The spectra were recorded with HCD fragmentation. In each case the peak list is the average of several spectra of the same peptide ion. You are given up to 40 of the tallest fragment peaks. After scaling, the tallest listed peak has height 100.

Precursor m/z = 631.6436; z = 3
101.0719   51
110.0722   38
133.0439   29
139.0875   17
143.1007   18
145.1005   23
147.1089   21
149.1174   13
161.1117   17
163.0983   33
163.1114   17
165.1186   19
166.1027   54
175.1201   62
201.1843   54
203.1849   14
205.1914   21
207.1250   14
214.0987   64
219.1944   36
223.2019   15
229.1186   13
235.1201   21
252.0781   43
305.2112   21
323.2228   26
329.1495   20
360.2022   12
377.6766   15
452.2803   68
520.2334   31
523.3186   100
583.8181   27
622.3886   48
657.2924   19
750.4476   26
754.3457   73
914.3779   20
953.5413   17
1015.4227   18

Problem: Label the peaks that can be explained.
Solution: b2 (523.3186), y6 (754.3457), b1 (452.2803), y1 (175.1201), Imm-Q (101.0719), b3 (622.3886), Imm-H (110.0722), y4 (520.2334), Imm-C(cam) (133.0439), b4 (750.4476), whole tag (305.2112), int(PH) (235.1201), y7 (914.3779), y5++ (329.1495), y5 (657.2924), y8 (1015.4227), y6++ (377.6766), int(PH-CO) (207.1250), y3 (360.2022)

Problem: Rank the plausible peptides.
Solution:
  [+304.2054]-FAVQQTC[+57.0215]PHC[+57.0215]QGR: 0.99

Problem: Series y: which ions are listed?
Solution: y1, y3, y4, y5, y6, y7 and y8.

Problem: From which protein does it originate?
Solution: Chaperone protein DnaJ (dnaJ, P08622), residues 177 to 189.

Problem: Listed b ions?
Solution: b1, b2, b3 and b4.

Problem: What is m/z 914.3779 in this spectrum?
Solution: m/z 914.3779 is assigned as y7, that is, the last 7 residues (CPHCQGR), charge 1+.